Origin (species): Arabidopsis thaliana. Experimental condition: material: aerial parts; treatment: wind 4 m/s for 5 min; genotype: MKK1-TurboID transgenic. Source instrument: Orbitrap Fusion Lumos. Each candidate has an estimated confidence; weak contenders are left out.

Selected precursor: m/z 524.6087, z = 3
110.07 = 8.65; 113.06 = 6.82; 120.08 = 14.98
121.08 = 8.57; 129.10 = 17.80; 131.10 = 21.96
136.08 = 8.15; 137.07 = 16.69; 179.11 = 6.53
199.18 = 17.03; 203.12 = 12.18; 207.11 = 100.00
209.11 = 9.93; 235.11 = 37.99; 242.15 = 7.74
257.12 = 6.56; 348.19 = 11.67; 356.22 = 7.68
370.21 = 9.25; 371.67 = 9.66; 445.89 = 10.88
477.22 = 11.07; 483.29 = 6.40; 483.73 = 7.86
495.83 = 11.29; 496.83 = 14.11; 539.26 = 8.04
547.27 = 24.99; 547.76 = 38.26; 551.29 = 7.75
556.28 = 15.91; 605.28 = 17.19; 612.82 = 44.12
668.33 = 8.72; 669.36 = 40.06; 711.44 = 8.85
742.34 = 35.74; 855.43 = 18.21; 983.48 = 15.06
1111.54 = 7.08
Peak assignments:
mz,ion
477.22,y4
605.28,y5
742.34,y6
371.67,y6++
855.43,y7
983.48,y8
1111.54,y9
556.28,y9++
612.82,y10++
669.36,y11++
235.11,b2
348.19,b3
483.73,y8-NH3++
547.76,y9-NH3++
207.11,a2
242.15,int IQ
257.12,int QQ
370.21,int IQQ
483.29,int LIQQ
110.07,immonium H
120.08,immonium F
Matches: {"SFLIQQIHQAC[Carbamidomethyl]AR": "99%"}
Modified residues: carbamidomethylation on C11; Chemical formula: C68H110N22O19S; Calculated mass: 1570.8038 Da; Precursor mass error: +0.3 ppm; Explained intensity: 67%; Bonds covered: 8 of 12; From protein: Protein DOWNY MILDEW RESISTANCE 6 (DMR6, Q9FLV0); Location: 49-61; Organism: Arabidopsis thaliana